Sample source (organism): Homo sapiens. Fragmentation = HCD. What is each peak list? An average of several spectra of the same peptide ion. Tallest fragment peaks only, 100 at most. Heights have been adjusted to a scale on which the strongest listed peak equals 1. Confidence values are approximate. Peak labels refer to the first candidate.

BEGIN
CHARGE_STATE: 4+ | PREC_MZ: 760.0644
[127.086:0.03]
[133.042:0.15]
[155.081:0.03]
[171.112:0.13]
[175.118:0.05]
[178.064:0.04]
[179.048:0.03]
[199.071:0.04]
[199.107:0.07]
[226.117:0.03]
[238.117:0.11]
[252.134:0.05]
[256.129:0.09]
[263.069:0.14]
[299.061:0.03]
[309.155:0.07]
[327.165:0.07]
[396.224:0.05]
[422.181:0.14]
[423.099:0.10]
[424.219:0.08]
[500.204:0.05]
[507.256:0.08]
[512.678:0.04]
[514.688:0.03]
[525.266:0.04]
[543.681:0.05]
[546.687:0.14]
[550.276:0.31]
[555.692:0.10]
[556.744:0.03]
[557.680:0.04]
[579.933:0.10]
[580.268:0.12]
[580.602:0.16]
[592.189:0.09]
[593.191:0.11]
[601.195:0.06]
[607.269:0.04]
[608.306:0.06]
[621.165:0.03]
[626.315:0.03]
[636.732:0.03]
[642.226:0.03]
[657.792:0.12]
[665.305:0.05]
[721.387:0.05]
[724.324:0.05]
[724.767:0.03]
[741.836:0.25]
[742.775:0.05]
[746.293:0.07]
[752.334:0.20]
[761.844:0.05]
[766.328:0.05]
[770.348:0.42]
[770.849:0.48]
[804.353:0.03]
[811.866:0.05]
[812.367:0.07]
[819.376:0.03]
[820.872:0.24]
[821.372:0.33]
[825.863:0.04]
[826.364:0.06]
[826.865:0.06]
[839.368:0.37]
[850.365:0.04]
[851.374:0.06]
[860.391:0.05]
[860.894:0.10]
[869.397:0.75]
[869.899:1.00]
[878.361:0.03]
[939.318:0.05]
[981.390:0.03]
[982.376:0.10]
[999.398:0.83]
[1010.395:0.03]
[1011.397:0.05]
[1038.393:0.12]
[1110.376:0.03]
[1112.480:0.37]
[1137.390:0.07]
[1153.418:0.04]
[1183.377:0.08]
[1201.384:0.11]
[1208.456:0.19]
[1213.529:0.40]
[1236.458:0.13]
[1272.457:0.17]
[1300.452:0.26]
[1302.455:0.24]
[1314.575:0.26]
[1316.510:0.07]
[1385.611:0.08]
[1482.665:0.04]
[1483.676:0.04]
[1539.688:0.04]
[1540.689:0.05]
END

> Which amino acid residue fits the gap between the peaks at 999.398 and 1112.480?
Delta = 113.082; match: leucine or isoleucine (L/I) (residue mass 113.084).

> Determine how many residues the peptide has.
Number of residues: 27.

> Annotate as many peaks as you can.
y1 +R 175.118 | y3 +SC[Carbamidomethyl] 422.181 | y4 +K 550.276 | y5 +D 665.305 | y6 +S 752.334 | y7 +S 839.368 | y8 +C[Carbamidomethyl] 999.398 | y8^2 500.204 | y9 +I 1112.480 | y9^2 556.744 | y10 +T 1213.529 | y10^2 607.269 | y11 +T 1314.575 | y11^2 657.792 | y12 +A 1385.611 | y13 +P 1482.665 | y13^2 741.836 | y14 +G 1539.688 | y14^2 770.348 | y15^2 +T 820.872 | y16^2 +P 869.397 | y16^3 579.933 | b2 +M[Oxidation]D 263.069 | b3 +C[Carbamidomethyl] 423.099 | b9^2 557.680 | b10 +S 1201.384 | b10^2 601.195 | b11 +V 1300.452 | y8-H2O 981.390 | y8-NH3 982.376 | y15-H2O^2 811.866 | y16-H2O^2 860.391 | b2-CH4SO 199.071 | b10-CH4SO 1137.390 | b10-H2O 1183.377 | b10-H2O^2 592.189 | b11-CH4SO 1236.458 | a11 1272.457 | internal-GP-CO 127.086 | internal-GP 155.081 | internal-PT-CO 171.112 | internal-PT 199.107 | internal-GPA 226.117 | internal-PTG-H2O 238.117 | internal-PTG 256.129 | internal-TGPA 327.165 | internal-PTGPA 424.219 | internal-PTGPAT 525.266 | C(cam) immonium 133.042 | y16^3 M+1 580.268 | y16^3 M+2 580.602 | y14^2 M+1 770.849 | y15-H2O^2 M+1 812.367 | y15^2 M+1 821.372 | y16-H2O^2 M+1 860.894 | y16^2 M+1 869.899 | y13 M+1 1483.676 | y14 M+1 1540.689

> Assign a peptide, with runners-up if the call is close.
M[Oxidation]DC[Carbamidomethyl]C[Carbamidomethyl]ASRGC[Carbamidomethyl]SVPTGPATTIC[Carbamidomethyl]SSDKSC[Carbamidomethyl]R
Confidence: 99%
Runners-up: none in contention

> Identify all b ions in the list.
b2, b3, b9, b10 and b11.

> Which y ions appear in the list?
y1, y3, y4, y5, y6, y7, y8, y9, y10, y11, y12, y13, y14, y15 and y16.

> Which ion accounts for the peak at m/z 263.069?
The m/z 263.069 peak is b2, meaning the first 2 residues (MD), charge 1+.

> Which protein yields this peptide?
Keratin-associated protein 3-3 (KRTAP3-3, Q9BYR6), residues 1 to 27.